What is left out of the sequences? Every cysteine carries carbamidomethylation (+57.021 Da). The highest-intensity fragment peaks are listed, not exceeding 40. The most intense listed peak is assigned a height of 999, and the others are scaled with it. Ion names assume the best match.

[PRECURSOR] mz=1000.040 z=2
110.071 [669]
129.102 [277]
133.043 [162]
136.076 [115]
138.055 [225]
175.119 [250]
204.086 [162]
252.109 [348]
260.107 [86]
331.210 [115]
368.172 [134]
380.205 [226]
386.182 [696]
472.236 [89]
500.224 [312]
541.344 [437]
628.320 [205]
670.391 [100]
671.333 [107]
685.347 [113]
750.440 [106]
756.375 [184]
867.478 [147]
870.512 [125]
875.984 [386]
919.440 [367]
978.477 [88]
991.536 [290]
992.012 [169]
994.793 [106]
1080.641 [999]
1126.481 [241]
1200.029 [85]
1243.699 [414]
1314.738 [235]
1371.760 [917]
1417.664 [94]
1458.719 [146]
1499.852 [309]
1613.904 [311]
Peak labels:
* 175.119 = y1 +R
* 331.210 = y3 +GV
* 541.344 = y5 +PI
* 670.391 = y6 +E
* 870.512 = y8 +SI
* 1080.641 = y10 +PL
* 1243.699 = y11 +Y
* 1314.738 = y12 +A
* 1371.760 = y13 +G
* 1499.852 = y14 +K
* 750.440 = y14^2+
* 1613.904 = y15 +N
* 875.984 = y16^2+ +H
* 386.182 = b3 +TFH
* 500.224 = b4 +N
* 628.320 = b5 +K
* 685.347 = b6 +G
* 756.375 = b7 +A
* 919.440 = b8 +Y
* 1458.719 = b13
* 867.478 = y16-NH3^2+
* 368.172 = b3-H2O
* 991.536 = prec-NH3^2+
* 252.109 = internal-HN
* 380.205 = internal-HNK
* 110.071 = imm(H)
* 136.076 = imm(Y)
Candidate: TFHNKGAYPLSIEPIGVR (prob. 0.99)
Molecular formula: C92H143N25O25
Share of listed intensity explained: 82%
Organism: Homo sapiens
Neutral mass: 1998.065 Da
Stretches of unproven order: T1-F2, P9-L10, S11-I12, P14-I15, G16-V17

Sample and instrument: The analysed material came from Homo sapiens. Sample conditions: material: urine; clinical group: healthy; extract: protein fraction (ultrafiltration retentate, digested); fraction: fraction 7-9; method: LC-MS/MS, Q Exactive. Precursors were fragmented using HCD.